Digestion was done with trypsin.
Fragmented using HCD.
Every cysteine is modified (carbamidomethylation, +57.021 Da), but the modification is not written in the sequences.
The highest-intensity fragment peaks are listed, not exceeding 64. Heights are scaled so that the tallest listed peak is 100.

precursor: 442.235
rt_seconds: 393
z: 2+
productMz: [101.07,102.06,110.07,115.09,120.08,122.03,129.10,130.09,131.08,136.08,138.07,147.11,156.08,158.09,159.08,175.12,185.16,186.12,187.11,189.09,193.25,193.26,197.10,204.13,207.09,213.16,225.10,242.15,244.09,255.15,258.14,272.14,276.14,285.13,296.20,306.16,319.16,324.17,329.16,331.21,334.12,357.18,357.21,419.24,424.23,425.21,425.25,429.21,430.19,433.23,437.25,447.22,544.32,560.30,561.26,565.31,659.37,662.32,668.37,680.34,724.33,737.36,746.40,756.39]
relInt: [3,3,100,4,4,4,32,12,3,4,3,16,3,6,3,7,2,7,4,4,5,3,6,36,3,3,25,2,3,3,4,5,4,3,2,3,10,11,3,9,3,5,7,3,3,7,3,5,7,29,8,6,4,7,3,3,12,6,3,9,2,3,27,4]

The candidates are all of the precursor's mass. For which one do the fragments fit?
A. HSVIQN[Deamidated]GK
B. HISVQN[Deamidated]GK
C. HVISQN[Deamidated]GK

A; HSVIQN[Deamidated]GK.

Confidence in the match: 99%
Matched peaks: 101.07: Imm-Q; 110.07: Imm-H; 129.10: y1-H2O+; 130.09: y1-NH3+; 147.11: y1+; 185.16: VI-CO internal; 186.12: y2-H2O+; 187.11: y2-NH3+; 197.10: a2+; 204.13: y2+; 207.09: b2-H2O+; 213.16: VI internal; 225.10: b2+; 242.15: IQ internal; 244.09: QN[Deamidated] internal; 306.16: b3-H2O+; 319.16: y3+; 324.17: b3+; 357.18: IQN[Deamidated] internal; 419.24: b4-H2O+; 429.21: y4-H2O+; 430.19: y4-NH3+; 433.23: p-H2O++; 437.25: b4+; 447.22: y4+; 560.30: y5+; 565.31: b5+; 659.37: y6+; 662.32: b6-H2O+; 680.34: b6+; 737.36: b7+; 746.40: y7+